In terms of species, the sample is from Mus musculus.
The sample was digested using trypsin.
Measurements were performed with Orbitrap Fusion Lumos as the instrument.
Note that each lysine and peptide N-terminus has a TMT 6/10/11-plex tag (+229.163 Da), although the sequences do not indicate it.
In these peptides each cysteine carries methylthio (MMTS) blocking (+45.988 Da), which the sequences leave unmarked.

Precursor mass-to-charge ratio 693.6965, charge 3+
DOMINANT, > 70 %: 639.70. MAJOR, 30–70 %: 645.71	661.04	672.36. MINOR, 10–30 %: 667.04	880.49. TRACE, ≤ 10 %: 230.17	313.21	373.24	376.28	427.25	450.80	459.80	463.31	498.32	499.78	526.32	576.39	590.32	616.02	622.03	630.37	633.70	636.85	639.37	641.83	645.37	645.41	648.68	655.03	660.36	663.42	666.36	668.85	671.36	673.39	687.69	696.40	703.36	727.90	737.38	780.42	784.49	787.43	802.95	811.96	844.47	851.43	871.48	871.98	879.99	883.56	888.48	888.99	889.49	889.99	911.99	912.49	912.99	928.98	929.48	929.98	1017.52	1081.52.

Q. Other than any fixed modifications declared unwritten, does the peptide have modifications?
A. Yes. The peptide carries the following: oxidation on M1 and phosphorylation on S10.

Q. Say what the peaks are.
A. y1 376.28, y2 463.31, y3 576.39, y6^2 499.78, b3 590.32, b4 737.38, b5 851.43, b7 1081.52, b9^2 668.85, y4-H3PO4 645.41, y6-H3PO4^2 450.80, y10-H3PO4^2 696.40, y12-H3PO4^2 802.95, b2-CH4SO 427.25, b3-CH4SO 526.32, b4-CH4SO 673.39, b5-CH4SO 787.43, b6-CH4SO 888.48, b7-CH4SO 1017.52, b10-H3PO4^2 703.36, prec-H3PO4^3 661.04, prec-CH4SO^3 672.36, prec-H2O^3 687.69, intact tag 230.17

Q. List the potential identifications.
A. M(ox)NVFNTEVRS(ph)LSK
Assignment confidence: confident, 98%